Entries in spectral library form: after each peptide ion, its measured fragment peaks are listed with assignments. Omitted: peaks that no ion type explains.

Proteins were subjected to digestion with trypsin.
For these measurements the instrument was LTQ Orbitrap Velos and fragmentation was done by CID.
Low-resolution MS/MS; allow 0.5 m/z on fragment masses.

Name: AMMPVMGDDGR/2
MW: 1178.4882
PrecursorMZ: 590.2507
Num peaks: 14
202.96 6 b2+
334.10 8 b3+
413.28 13 b4-H2O+
423.73 46 y8++
489.24 66 y9++
519.20 17 y5+
530.35 4 b5+
581.37 4 precursor-H2O++
650.35 11 y6+
661.26 13 b6+
749.34 3 y7+
846.42 100 y8+
847.39 5 y8+ 13C
977.49 12 y9+
Conf.: 0.99

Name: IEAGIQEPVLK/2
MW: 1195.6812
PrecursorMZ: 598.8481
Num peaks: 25
215.09 11 a2+
243.10 26 b2+
314.18 11 b3+
371.23 11 b4+
456.35 41 y4+
457.37 8 y4+ 13C
466.35 5 b5-H2O+
477.97 45 y9++
484.31 30 b5+
542.43 11 y10++
584.36 5 a6+
585.42 27 y5+
589.74 31 precursor-H2O++
612.41 8 b6+
713.45 84 y6+
714.48 27 y6+ 13C
741.47 16 b7+
742.47 9 b7+ 13C
826.55 12 y7+
883.60 34 y8+
884.57 16 y8+ 13C
954.63 100 y9+
955.66 45 y9+ 13C
1050.62 17 b10+
1051.61 9 b10+ 13C
Conf.: 0.99

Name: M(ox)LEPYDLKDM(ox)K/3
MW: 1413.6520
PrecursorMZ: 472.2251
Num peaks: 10
233.10 16 a2+
261.06 16 b2+
294.08 34 y2+
325.75 62 y5++ or b5++
379.85 31 y9-H2O+++ or y9-NH3+++
390.20 16 b3+
513.40 100 y8++
561.43 54 b9++
568.96 72 y9-H2O++
577.92 71 y9++
Conf.: 0.99